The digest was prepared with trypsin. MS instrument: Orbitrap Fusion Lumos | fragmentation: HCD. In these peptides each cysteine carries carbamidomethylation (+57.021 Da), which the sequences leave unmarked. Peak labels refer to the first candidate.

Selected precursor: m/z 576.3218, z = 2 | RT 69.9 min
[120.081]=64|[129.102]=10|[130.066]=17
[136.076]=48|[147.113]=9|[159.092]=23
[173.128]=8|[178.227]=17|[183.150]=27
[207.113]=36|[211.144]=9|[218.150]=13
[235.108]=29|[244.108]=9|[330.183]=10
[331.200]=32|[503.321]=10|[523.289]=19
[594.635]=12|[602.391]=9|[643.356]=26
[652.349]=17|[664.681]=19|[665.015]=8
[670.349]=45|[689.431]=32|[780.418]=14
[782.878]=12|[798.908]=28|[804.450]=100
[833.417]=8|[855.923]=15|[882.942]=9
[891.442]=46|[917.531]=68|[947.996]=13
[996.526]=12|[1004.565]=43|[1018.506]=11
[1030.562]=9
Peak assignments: 147.113 (y1) | 503.321 (y5) | 602.391 (y6) | 689.431 (y7) | 804.450 (y8) | 917.531 (y9) | 1004.565 (y10) | 235.108 (b2) | 129.102 (y1-H2O) | 330.183 (b3-H2O) | 207.113 (a2) | 120.081 (imm F)
Matches:
1. FSIDSVTGVVK	99%
Modified residues: none | Formula: C52H86N12O17 | Theoretical neutral mass: 1150.6234 Da | Explained intensity: 44% | Bonds covered: 7 of 10 | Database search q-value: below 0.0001